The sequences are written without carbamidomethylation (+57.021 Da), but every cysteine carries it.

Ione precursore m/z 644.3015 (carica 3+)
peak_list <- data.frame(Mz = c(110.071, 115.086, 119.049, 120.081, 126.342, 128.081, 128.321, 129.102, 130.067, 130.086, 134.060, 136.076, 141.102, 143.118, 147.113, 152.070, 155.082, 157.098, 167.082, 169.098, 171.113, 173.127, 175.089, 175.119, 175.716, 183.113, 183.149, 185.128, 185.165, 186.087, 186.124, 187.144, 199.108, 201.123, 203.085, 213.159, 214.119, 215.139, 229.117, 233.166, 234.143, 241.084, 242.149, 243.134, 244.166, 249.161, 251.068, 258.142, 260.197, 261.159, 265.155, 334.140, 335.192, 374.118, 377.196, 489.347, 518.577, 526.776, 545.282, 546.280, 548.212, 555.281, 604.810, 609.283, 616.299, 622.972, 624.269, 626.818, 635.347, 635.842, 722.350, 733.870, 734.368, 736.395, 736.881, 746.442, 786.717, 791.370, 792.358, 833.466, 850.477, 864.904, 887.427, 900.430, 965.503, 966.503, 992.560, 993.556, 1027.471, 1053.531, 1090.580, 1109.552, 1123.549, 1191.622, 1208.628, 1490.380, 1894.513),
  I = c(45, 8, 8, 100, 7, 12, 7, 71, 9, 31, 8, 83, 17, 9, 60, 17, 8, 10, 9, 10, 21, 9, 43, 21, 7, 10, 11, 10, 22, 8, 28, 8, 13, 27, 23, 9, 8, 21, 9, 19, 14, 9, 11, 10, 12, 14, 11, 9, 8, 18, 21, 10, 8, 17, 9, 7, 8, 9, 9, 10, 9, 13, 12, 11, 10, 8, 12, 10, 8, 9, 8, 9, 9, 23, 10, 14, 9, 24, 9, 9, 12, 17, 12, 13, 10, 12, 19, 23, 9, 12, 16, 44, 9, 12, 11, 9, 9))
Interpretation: MAFDEEVGSDSAELFRK 99%
Elemental formula: C83H127N21O30S
Calculated mass: 1929.8778 Da
Intensity explained: 35%
Backbone bonds with an ion: 10 of 16
Neutral mass: 1929.883 Da
Order not shown by the fragments: S11-R16
Marked peaks: 120.081 Imm-F | 129.102 y1-18 | 147.113 y1 | 1109.552 y10 | 175.089 a2 | 130.086 y1-17 | 791.370 y14^2+ | 203.085 b2 | 374.118 internal DEE | 864.904 y15^2+ | 555.281 y10^2+ | 900.430 y16^2+ | 604.810 y11^2+ | 850.477 y7 | 1208.628 y11 | 546.280 y10-18^2+ | 965.503 y8 | 334.140 internal AFD | 734.368 y13^2+ 13C | 733.870 y13^2+ | 526.776 y9^2+

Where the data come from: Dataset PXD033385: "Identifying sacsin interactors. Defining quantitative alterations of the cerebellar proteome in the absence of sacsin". Species in the dataset: Homo sapiens and Mus musculus. The sample: strain: C57BL/6; material: cerebellum; genotype: Sacs knockout; extract: whole tissue lysate (8 M urea); method: Orbitrap Exploris 480. The digesting enzyme was trypsin. Fragmentation = HCD.